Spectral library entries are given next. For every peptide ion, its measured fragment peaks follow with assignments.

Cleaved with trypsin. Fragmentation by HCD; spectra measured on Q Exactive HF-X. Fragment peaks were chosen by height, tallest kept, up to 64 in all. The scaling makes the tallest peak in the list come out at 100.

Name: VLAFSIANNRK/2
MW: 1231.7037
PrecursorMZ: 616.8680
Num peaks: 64
101.073 7
110.073 10
120.083 46 immonium F
129.104 42 y1-H2O
130.088 17 y1-NH3
136.078 9
147.115 36 y1
165.104 7
171.115 7
173.131 16 internal-SI-CO
175.122 8
185.132 7 internal-LA
185.167 99 a2
187.110 30
191.121 13 internal-AF-CO
199.183 8
201.126 13 internal-SI
213.163 100 b2
215.106 17
219.116 8 internal-AF
227.106 7
242.190 7
244.097 8
260.200 10
272.176 7
276.139 10
284.201 57 b3
331.238 9
345.218 10
357.180 7
358.219 7 y6++
386.216 7
389.264 10
390.268 11
401.223 8
401.736 16 y7++
402.246 11
403.277 8
426.726 7
475.271 30 y8++
509.270 17
510.790 47 y9++
531.307 15 y4
558.809 7
559.294 10
567.332 26 y10++
598.360 9
602.345 52 y5
604.338 8
605.343 11
607.822 10
674.371 8
715.433 27 y6
741.398 13
742.400 21
802.464 79 y7
892.479 8
901.394 8
949.535 47 y8
972.433 9
1017.530 10
1020.572 74 y9
1021.601 25
1033.567 13
Match probability: 0.99

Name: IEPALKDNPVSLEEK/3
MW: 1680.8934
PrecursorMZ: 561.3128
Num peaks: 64
101.073 13
102.057 39 immonium E
113.073 16
120.083 12
129.104 85 y1-H2O
130.088 15 y1-NH3
131.083 46
136.078 76
141.068 18
141.104 14
145.099 35
147.115 39 y1
159.079 40
169.100 34
173.095 36
175.122 12
181.100 15
187.110 30
189.089 14
215.142 100 a2
217.085 18
240.138 13
243.137 56 b2
246.185 60
258.148 18 y2-H2O
270.113 16
274.107 19
275.212 21
276.159 23 y2
282.185 14 internal-PAL
286.144 14
292.133 39
316.155 72
322.192 43
357.217 20 internal-LKD
375.229 21
404.246 25
415.225 20
480.603 36 y13+++
505.305 24
529.801 14
537.284 15
602.327 13
605.323 53 y5
608.323 40
619.843 25
620.339 48
636.355 17 y11++
639.357 12 internal-PALKDN
671.874 14 y12++
697.889 26
720.401 86 y13++
733.419 27
801.431 29
822.457 30
834.468 74
907.465 12
947.555 50
951.502 32
994.499 25
1030.522 20 y9
1075.609 17
1158.615 12 y10
1238.679 20
Match probability: 0.99

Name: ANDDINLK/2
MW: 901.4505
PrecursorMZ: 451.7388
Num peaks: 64
104.055 38
110.073 13
120.083 7
129.104 50 y1-H2O
130.070 13
130.088 24 y1-NH3
136.078 46
141.068 49
147.115 57 y1
152.036 8
155.119 7
157.136 17
158.094 17 a2
169.063 57 b2-NH3
175.093 32
175.121 26
179.084 47
183.115 8
186.090 69 b2
186.126 7
200.142 9 internal-IN-CO
201.126 7
203.087 18
207.079 33
228.137 19 internal-IN
230.080 13 internal-ND
235.147 28
244.096 7
246.185 10
260.200 35 y2
284.091 18 b3-NH3
299.164 10
300.936 9
301.118 7 b3
327.135 14
343.166 10 internal-DIN
344.150 9 internal-DDI
345.228 22
348.697 9
357.219 22 y3-NH3
374.244 62 y3
399.123 24 b4-NH3
399.184 17
411.252 14
419.237 7
430.235 7
443.225 7 parent-NH3++
458.196 19 internal-NDDI
458.313 19
487.330 64 y4
540.293 7
571.279 7
587.361 16
597.317 79
602.359 39 y5
614.321 8
696.388 28
701.407 45
717.387 100 y6
727.368 9
772.443 32
796.394 11
814.406 41 y7-NH3
831.432 26 y7
Match probability: 0.99

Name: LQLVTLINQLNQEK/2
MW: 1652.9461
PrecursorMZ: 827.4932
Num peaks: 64
120.083 7
129.104 8 y1-H2O
131.120 18
143.120 54
147.115 18 y1
157.135 7
171.115 35
173.131 8
185.131 17
185.168 7
201.126 14
213.163 7
214.158 7 a2
225.126 15 b2-NH3
228.137 79
242.153 100 b2
245.080 12
260.200 18
286.144 22
296.200 10 internal-LVT-H2O
300.924 9
313.228 40
314.211 27 internal-LVT
341.223 15 internal-QLV
343.164 9
355.238 58 b3
373.286 6
387.193 7 y3-NH3
409.287 8
415.187 7
427.298 17 internal-LVTL
438.230 9
454.309 9 b4
456.247 8
460.318 12
518.262 19 y4
547.351 17
557.302 8
567.287 9
585.299 7
618.391 13
631.354 9 y5
699.348 15
705.424 40
818.925 9
836.465 33
839.398 9
873.453 31 y7
923.498 98
986.538 31 y8
1070.569 73
1099.638 14
1100.493 9
1128.619 27
1181.603 8
1199.613 35
1200.669 55 y10
1293.775 9
1299.745 21 y11
1300.725 10
1314.641 84
1397.684 10
1412.831 22 y12
1484.749 16
Match probability: 0.99